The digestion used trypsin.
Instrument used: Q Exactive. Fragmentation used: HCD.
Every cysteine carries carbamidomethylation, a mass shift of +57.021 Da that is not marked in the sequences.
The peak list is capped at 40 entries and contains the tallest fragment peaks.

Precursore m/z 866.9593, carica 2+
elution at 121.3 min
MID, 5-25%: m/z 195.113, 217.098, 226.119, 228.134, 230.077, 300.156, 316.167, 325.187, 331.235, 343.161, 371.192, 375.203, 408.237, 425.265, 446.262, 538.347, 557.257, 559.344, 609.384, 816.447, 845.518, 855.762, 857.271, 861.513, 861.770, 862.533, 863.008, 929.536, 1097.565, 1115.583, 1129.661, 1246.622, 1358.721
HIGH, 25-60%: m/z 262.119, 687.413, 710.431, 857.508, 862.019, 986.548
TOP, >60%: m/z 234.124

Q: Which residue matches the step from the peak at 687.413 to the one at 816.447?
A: The match is glutamate (E): gap 129.034, residue mass 129.043.

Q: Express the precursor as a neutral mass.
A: M = (m/z − 1.00728) × 2 = 1731.904 Da.

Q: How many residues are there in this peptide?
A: Residue count: 16.

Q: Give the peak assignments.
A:
a2 234.124
b2 262.119
int LEG 300.156
y3 331.235
int IND 343.161
int LEGA 371.192
b3 375.203
y4 446.262
y5 559.344
y7 687.413
y8 816.447
y9 929.536
y11 1129.661
y13 1358.721

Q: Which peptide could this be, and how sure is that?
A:
* NFINDSLLEGAIDALK (0.99)